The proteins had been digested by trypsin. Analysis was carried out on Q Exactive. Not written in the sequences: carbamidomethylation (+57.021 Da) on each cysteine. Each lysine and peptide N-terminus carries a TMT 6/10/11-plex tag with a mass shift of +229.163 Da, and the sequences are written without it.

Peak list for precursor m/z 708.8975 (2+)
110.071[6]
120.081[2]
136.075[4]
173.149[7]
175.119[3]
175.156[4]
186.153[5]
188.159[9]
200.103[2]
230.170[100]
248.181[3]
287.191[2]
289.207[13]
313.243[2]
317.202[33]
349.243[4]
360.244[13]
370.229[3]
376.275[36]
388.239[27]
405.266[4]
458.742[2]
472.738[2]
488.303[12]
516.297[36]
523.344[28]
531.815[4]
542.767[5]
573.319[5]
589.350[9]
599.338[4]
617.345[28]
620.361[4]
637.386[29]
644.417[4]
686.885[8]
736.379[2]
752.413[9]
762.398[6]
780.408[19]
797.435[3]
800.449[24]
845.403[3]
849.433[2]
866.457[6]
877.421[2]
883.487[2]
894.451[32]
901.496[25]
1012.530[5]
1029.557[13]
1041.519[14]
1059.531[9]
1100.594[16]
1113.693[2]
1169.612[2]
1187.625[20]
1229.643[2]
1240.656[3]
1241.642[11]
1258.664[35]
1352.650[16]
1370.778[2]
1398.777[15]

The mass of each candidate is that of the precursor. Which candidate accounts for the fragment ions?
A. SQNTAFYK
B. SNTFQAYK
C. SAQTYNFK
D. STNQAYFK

Selected: C, SAQTYNFK.

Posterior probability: 0.99
Assigned peaks: 120.081 = immonium F | 136.075 = immonium Y | 200.103 = int(AQ) | 230.170 = tag ion | 289.207 = a1 | 317.202 = b1 | 360.244 = a2 | 370.229 = b2-H2O | 376.275 = y1 | 388.239 = b2 | 488.303 = a3 | 516.297 = b3 | 523.344 = y2 | 589.350 = a4 | 599.338 = b4-H2O | 617.345 = b4 | 620.361 = y3-NH3 | 637.386 = y3 | 752.413 = a5 | 762.398 = b5-H2O | 780.408 = b5 | 800.449 = y4 | 866.457 = a6 | 877.421 = b6-NH3 | 883.487 = y5-H2O | 894.451 = b6 | 901.496 = y5 | 1012.530 = y6-NH3 | 1029.557 = y6 | 1041.519 = b7 | 1100.594 = y7